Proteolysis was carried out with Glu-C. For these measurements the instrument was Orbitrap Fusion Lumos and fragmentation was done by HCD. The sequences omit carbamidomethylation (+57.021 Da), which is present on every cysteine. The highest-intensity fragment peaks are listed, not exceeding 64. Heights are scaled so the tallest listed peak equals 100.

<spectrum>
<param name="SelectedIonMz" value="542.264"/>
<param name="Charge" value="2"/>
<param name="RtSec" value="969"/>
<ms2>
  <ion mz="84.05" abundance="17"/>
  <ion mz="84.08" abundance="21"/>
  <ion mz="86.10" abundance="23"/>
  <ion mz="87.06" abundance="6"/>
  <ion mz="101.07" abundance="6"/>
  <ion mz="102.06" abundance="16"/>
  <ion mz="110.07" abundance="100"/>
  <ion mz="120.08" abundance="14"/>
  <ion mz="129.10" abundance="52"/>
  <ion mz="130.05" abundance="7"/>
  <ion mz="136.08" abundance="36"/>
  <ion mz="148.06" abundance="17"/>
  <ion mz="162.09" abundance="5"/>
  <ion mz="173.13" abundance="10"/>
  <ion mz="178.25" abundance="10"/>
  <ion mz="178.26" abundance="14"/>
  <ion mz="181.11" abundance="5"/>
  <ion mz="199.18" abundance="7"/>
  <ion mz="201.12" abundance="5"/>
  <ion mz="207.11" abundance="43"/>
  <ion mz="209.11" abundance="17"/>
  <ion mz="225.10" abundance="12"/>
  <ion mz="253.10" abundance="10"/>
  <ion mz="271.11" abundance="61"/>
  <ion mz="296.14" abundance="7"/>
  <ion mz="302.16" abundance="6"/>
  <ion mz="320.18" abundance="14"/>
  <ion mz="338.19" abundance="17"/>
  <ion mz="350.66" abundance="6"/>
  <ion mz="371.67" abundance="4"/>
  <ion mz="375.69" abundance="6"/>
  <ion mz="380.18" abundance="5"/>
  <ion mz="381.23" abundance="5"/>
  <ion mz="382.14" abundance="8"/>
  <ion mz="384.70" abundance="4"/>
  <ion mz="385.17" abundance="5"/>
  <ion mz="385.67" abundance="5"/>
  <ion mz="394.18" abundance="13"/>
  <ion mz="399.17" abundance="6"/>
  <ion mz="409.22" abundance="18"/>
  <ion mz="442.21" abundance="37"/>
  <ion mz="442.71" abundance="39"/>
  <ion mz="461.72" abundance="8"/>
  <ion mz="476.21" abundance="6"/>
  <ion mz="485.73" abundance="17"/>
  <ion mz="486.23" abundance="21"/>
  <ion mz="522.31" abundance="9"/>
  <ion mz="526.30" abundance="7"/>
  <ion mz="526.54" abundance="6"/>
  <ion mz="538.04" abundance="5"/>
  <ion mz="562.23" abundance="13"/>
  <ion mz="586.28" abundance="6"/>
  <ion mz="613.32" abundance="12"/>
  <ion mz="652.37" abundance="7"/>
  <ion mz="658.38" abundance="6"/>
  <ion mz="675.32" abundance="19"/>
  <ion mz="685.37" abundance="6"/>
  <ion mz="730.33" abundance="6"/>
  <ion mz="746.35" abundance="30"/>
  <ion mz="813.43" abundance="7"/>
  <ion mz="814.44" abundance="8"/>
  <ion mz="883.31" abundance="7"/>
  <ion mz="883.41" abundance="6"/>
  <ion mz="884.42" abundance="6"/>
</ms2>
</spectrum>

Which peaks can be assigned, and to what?
271.11: y2 | 399.17: y3 | 562.23: y4 | 675.32: y5 | 746.35: y6 | 883.41: y7 | 442.21: y7^2 | 485.73: y8^2 | 201.12: b2 | 338.19: b3 | 409.22: b4 | 522.31: b5 | 685.37: b6 | 813.43: b7 | 253.10: y2-H2O | 382.14: y3-NH3 | 320.18: b3-H2O | 173.13: a2 | 381.23: a4 | 181.11: int HA-CO | 209.11: int HA | 225.10: int SH | 296.14: int SHA | 84.05: immonium Q-NH3 | 86.10: immonium L/I | 101.07: immonium Q | 110.07: immonium H | 136.08: immonium Y | 442.71: y7^2+i | 884.42: y7+i

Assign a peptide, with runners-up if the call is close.
LSHALYQHD
How sure: 99%

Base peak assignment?
The signal at m/z 110.07 is annotated immonium H: the immonium ion of histidine.

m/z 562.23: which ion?
The ion y4 gives the peak at m/z 562.23; it corresponds to the last 4 residues (YQHD), charge 1+.